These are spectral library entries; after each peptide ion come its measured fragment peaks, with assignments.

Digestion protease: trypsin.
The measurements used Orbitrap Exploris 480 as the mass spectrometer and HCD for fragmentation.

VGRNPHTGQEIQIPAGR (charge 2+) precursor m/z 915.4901
112.087, Intensität 8 immonium R-NH3 | 129.102, Intensität 10 a2 | 175.119, Intensität 24 y1 | 313.196, Intensität 32 b3 | 340.196, Intensität 8 |
383.202, Intensität 37 y4-NH3 | 399.244, Intensität 8 a4 | 400.229, Intensität 53 y4 | 427.240, Intensität 42 b4 | 513.310, Intensität 7 y5 |
538.763, Intensität 10 b10²⁺ | 641.374, Intensität 7 y6 | 659.333, Intensität 30 b12²⁺ | 702.374, Intensität 19 y13²⁺ | 716.375, Intensität 14 |
754.451, Intensität 23 y7 | 769.374, Intensität 8 | 837.441, Intensität 8 y15²⁺ | 884.446, Intensität 8 | 885.970, Intensität 11 |
893.472, Intensität 10 | 893.976, Intensität 13 | 894.483, Intensität 21 | 897.968, Intensität 10 | 898.467, Intensität 24 |
906.494, Intensität 22 prec-H2O²⁺ | 906.979, Intensität 100 prec-NH3²⁺ | 917.471, Intensität 24 | 1068.580, Intensität 16 y10 | 1076.516, Intensität 20 b10 |
1169.616, Intensität 14 y11 | 1317.664, Intensität 7 b12 | 1318.660, Intensität 12 | 1402.741, Intensität 19 a13 | 1403.743, Intensität 69 y13 |
1430.748, Intensität 31 b13 | 1517.769, Intensität 18 y14 | 1655.845, Intensität 10 b16 | 1656.887, Intensität 12 | 1673.841, Intensität 8
Assignment confidence: firm